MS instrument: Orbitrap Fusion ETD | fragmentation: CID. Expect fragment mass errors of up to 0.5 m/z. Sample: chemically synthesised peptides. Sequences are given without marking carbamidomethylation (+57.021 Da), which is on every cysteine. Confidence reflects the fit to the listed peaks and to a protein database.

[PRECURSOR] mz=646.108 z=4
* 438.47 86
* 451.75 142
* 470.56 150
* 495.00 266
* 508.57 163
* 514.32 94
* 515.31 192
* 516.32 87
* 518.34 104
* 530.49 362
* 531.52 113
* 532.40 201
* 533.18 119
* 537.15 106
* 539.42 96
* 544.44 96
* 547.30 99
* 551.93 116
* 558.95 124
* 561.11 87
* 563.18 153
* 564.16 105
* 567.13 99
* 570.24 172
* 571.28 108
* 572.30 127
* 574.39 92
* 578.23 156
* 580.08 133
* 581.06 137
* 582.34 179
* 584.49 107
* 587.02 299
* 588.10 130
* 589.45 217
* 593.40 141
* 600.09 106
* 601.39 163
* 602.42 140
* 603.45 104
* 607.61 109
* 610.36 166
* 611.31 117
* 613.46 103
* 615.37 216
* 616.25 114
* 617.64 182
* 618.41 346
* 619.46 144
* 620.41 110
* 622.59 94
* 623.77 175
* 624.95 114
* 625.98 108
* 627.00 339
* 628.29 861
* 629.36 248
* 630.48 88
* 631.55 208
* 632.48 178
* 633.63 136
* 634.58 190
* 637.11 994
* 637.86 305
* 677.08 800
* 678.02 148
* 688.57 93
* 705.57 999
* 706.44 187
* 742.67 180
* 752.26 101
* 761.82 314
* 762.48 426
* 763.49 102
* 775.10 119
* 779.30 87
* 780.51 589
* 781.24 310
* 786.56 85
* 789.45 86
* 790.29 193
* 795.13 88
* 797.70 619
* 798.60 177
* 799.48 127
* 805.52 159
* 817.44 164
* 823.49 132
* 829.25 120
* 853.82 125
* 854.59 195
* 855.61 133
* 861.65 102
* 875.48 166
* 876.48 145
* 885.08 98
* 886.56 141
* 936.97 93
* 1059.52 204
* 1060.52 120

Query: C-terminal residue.
Leucine or isoleucine, L/I.

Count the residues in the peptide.
The peptide is 23 residues long.

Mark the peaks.
780.51 y7+, 628.29 y11++, 677.08 y12++, 705.57 y13++, 761.82 y14++, 797.70 y15++, 875.48 b7+, 1059.52 b9+, 1060.52 b9+ isotope

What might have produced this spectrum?
LENYQNLLALGPPLHKPDVISHL (99%)